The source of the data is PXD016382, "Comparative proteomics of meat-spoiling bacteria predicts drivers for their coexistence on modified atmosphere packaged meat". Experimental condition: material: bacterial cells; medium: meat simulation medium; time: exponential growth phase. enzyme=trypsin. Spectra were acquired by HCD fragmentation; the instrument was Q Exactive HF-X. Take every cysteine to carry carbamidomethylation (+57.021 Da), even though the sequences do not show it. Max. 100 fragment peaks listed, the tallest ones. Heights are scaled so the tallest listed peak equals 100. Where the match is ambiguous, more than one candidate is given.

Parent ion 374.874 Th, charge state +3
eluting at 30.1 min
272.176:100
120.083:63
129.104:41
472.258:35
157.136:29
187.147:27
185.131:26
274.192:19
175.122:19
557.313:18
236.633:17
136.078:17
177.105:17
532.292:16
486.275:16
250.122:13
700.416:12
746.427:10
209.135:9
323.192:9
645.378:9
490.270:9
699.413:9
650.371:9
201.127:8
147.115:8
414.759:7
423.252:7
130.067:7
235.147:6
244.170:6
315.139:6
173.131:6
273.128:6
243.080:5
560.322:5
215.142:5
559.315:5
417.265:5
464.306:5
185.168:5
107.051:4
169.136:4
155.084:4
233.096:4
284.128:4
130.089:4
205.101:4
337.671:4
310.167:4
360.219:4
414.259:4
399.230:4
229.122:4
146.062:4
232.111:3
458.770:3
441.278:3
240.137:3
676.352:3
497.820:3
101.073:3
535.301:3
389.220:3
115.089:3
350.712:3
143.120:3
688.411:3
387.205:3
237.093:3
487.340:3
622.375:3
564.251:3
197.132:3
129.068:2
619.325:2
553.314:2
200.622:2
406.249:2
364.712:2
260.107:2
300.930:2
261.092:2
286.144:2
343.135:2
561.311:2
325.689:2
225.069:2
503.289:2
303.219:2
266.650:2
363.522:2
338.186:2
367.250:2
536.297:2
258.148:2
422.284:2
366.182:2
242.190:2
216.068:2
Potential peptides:
- NYVTLDNKR, probability 0.99
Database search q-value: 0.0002
Taxon: Brochothrix thermosphacta
Order not shown by the fragments: N1-Y2
Fragment matches: 136.078 Y immonium | 175.122 y1 | 200.622 y3-NH3 2+ | 209.135 y3 2+ | 250.122 a2 | 260.107 b2-H2O | 261.092 b2-NH3 | 266.650 y4 2+ | 303.219 y2 | 323.192 y5 2+ | 364.712 y6-H2O 2+ | 417.265 y3 | 423.252 y7 2+ | 532.292 y4 | 645.378 y5 | 746.427 y6